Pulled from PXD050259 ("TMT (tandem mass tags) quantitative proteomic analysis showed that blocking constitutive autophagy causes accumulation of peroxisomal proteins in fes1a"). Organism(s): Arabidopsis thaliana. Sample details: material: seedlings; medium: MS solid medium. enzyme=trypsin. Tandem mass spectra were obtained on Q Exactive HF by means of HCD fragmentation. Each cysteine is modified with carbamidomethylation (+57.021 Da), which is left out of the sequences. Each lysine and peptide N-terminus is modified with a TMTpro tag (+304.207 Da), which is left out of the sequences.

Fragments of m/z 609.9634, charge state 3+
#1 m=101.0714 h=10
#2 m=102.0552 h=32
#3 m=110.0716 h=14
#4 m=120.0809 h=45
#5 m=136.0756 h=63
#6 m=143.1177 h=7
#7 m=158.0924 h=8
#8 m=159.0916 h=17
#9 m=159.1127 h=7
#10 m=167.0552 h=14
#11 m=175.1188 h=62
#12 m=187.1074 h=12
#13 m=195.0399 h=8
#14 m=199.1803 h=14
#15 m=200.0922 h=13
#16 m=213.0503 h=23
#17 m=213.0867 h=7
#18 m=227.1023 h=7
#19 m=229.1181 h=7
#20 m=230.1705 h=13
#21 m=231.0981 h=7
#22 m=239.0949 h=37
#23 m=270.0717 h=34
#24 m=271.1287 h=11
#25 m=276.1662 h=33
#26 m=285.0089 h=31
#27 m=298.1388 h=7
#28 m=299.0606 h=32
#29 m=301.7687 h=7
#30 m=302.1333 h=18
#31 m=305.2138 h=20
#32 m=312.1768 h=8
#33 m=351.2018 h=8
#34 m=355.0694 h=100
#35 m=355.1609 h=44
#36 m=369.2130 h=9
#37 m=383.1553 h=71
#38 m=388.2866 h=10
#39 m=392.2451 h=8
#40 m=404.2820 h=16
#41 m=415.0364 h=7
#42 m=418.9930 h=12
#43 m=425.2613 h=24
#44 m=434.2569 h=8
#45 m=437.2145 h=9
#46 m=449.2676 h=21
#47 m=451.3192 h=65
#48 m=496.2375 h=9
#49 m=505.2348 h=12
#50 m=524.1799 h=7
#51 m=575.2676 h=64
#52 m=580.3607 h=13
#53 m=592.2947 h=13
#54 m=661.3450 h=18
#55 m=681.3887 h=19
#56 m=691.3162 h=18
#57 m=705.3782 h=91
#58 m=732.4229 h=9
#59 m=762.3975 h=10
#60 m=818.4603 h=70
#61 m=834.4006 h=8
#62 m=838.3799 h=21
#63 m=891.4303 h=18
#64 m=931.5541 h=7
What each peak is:
| m/z | ion |
|---|---|
| 102.0552 | imm E |
| 120.0809 | imm F |
| 158.0924 | y1-NH3 |
| 159.0916 | imm W |
| 175.1188 | y1 |
| 276.1662 | y2 |
| 305.2138 | whole tag |
| 392.2451 | b1 |
| 449.2676 | b2 |
| 505.2348 | y4 |
| 575.2676 | y9-H2O²⁺ |
| 661.3450 | b4 |
| 691.3162 | y5 |
| 762.3975 | b5 |
| 838.3799 | y6 |
| 891.4303 | b6 |
Top candidate: SGPDTEVFWNDTR
Match confidence: high, 99%
Modifications: only the fixed ones
Molecular formula: C74[13C]7H119N19[15N]2O27
Matched intensity: 28%
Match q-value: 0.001